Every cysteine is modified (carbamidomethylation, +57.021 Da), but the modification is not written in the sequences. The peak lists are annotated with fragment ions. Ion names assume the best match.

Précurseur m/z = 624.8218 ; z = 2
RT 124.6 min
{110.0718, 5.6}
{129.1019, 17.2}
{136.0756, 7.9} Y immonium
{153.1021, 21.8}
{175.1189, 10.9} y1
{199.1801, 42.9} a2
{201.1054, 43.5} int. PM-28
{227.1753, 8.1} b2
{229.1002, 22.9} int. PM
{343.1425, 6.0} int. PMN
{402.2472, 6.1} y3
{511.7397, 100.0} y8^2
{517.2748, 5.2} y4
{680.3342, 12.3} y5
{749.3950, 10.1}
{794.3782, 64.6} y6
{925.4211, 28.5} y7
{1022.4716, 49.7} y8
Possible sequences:
  LLPMNYDQVR: secure
PTMs: none | Molecular formula: C55H89N15O16S | Calculated mass: 1247.6332 Da | Bond coverage: 7 of 9 | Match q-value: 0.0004 | Precursor neutral mass: 1247.629 Da | Residues the ladder does not order: Q8-V9

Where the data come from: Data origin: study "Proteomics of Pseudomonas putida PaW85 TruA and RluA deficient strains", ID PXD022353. Organism of origin: Pseudomonas putida KT2440. The sample: strain: PaW85 (KT2440 isogenic); material: whole cells; genotype: wild type; medium: M9 glucose + casamino acids; time: mid-log phase. Digestion of the proteins employed trypsin. The instrument was LTQ Orbitrap XL.